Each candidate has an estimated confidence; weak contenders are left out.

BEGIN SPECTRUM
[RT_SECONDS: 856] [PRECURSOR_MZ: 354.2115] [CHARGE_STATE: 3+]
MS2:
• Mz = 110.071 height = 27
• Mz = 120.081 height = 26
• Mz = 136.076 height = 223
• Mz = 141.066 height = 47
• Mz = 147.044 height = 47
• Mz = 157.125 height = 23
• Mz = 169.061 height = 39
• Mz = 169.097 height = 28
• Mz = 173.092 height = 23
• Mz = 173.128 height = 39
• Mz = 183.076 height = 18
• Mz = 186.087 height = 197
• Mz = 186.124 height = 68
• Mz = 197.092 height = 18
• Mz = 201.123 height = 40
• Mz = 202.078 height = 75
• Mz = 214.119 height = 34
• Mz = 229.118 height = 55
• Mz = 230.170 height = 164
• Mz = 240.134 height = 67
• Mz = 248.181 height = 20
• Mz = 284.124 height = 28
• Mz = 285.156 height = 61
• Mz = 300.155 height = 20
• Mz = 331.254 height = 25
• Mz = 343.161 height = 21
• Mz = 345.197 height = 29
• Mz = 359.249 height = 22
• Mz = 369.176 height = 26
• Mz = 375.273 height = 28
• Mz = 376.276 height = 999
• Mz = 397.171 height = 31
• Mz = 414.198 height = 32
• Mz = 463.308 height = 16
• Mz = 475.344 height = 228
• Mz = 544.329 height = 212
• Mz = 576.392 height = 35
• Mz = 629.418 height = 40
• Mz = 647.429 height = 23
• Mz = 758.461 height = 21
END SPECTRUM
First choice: ANVEATVK[TMT6plex] (confidence 0.99)
Formula: C43[13C]4H82N11[15N]O15
Theoretical neutral mass: 1059.6127 Da
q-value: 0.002
Stretches of unproven order: A1-N2
What each peak is: b2-NH3 (169.061) | int(AT) (173.092) | int(TV-CO) (173.128) | b2 (186.087) | int(NV-CO) (186.124) | int(TV) (201.123) | int(NV) (214.119) | int(VE) (229.118) | tag ion (230.170) | b3 (285.156) | int(VEA) (300.155) | int(NVE) (343.161) | y1-NH3 (359.249) | y1 (376.276) | b4-NH3 (397.171) | b4 (414.198) | y2 (475.344) | y3 (576.392) | y4-H2O (629.418) | y4 (647.429) | y5-H2O (758.461)

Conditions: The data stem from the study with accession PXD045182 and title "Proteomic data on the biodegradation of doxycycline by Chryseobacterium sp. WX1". The sample material stems from Chryseobacterium sp. P567. The sample: strain: WX1; material: cells; time: 24 h; medium: doxycycline degradation medium. For digestion, trypsin was used. Spectra were recorded on Orbitrap Exploris 480 using HCD fragmentation.